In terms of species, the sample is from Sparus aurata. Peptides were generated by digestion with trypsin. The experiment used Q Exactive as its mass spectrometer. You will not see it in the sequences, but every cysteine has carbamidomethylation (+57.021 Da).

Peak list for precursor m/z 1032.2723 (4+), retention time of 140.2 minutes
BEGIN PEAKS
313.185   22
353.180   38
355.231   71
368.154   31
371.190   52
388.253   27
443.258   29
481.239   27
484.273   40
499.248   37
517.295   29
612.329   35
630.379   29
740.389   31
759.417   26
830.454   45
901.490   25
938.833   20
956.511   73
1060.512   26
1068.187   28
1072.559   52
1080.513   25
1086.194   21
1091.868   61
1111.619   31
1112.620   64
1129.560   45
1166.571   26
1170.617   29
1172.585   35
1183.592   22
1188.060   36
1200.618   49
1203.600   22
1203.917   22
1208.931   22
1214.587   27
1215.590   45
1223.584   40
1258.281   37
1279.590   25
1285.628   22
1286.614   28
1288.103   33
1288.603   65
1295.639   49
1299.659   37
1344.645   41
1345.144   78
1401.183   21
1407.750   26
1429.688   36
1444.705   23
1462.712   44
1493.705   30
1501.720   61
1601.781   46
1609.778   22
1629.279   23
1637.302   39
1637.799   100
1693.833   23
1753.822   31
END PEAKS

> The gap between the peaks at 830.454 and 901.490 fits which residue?
Observed 71.036, residue mass 71.037, matched to alanine (A).

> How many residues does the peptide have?
A total of 37 residues.

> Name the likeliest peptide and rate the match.
IQLEQQLASINSLLEASQTKKEEDNDQGNAAELEQLK, very strong, 99%

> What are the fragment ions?
int(QLA) (313.19) | int(QLE-H2O) (353.18) | b3 (355.23) | int(QLE) (371.19) | y3 (388.25) | b4 (484.27) | int(QLEQ) (499.25) | y4 (517.30) | b5 (612.33) | y5 (630.38) | b6 (740.39) | y6 (759.42) | y7 (830.45) | y8 (901.49) | y29+++ (1068.19) | y10 (1072.56) | y19++ (1080.51) | y30+++ (1091.87) | y31+++ (1129.56) | y11-NH3 (1183.59) | y21++ (1188.06) | y11 (1200.62) | b33+++ (1203.92) | y22-H2O++ (1214.59) | y22++ (1223.58) | y23-NH3++ (1279.59) | y23++ (1288.10) | y23++ isotope (1288.60) | y35+++ (1295.64) | y24++ (1344.65) | y24++ isotope (1345.14) | y25++ (1401.18) | y13 (1429.69) | y26++ (1444.71) | y27++ (1501.72) | y29++ (1601.78) | y30++ (1637.30) | y30++ isotope (1637.80) | y31++ (1693.83)